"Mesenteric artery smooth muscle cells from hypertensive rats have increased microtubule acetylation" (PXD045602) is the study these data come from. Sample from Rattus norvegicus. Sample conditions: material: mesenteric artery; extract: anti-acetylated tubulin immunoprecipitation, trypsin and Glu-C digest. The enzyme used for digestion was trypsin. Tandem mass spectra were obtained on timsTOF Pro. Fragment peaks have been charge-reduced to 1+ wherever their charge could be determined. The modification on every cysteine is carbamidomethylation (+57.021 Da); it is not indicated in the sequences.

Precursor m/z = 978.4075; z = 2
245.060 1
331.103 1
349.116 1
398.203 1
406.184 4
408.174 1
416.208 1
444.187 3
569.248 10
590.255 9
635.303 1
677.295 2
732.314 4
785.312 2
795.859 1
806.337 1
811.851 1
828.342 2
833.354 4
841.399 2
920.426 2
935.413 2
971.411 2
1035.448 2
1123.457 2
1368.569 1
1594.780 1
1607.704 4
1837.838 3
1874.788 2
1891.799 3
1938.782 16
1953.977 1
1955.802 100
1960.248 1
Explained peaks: 406.184 -> y3 +CAR, 569.248 -> y4 +Y, 732.314 -> y5 +Y, 833.354 -> y6 +T, 1035.448 -> y8 +TT, 1607.704 -> y13, 349.116 -> b3 +M[Oxidation]NS, 590.255 -> b5 +LQ, 677.295 -> b6 +S, 806.337 -> b7 +E, 1123.457 -> b10 +DTT, 245.060 -> b2-NH3, 331.103 -> b3-H2O, 398.203 -> b4-CH4SO, 444.187 -> b4-H2O, 1955.802 -> precursor, 416.208 -> int(SLQS)
Peptide call: M[Oxidation]NSLQSEDTTTYYCAR - near certain
Modifications: oxidation on M1
Chemical formula: C79H122N22O32S2
Mass error: -1.7 ppm
Intensity explained: 77%
Backbone bonds with an ion: 9 of 15
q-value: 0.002
Protein: Ig-like domain-containing protein (A0ABK0LCG6)
Protein positions: 82-97
Species: Rattus norvegicus
Observed mass: 1954.800 Da